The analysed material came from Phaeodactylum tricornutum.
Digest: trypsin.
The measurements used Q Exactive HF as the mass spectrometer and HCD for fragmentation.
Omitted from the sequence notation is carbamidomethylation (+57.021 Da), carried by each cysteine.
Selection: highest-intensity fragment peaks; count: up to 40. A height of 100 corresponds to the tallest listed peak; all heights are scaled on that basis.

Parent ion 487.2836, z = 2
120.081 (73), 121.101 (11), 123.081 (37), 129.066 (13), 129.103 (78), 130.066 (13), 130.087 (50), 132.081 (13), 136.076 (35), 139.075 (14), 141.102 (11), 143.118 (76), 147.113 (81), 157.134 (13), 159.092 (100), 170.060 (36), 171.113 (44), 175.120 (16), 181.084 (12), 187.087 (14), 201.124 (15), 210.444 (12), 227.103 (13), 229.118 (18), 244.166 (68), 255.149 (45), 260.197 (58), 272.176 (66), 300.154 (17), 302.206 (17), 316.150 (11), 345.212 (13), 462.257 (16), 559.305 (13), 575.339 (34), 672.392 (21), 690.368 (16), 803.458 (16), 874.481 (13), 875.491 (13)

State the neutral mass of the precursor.
Take the m/z, subtract 1.00728, multiply what remains by 2, and you get 972.553 Da.

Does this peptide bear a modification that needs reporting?
The answer is no.

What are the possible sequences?
VALDLSDLK
Posterior probability: 0.99

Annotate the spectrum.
[(129.103, "y1-18"), (130.087, "y1-17"), (143.118, "a2"), (147.113, "y1"), (171.113, "b2"), (260.197, "y2"), (300.154, "int. ALD"), (316.150, "int. DLS"), (462.257, "y4"), (575.339, "y5"), (690.368, "y6"), (803.458, "y7"), (874.481, "y8"), (875.491, "y8 13C")]

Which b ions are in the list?
b2.

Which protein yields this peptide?
UDP-Glucose-Pyrophosphorylase/Phosphoglucomutase (UGP/PGM, B7GE51), residues 1037 to 1045.

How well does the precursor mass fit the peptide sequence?
The error is +3.6 ppm relative to the theoretical m/z of 487.2819.

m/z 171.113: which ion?
That's b2 at m/z 171.113, in other words the first 2 residues (VA), charge 1+.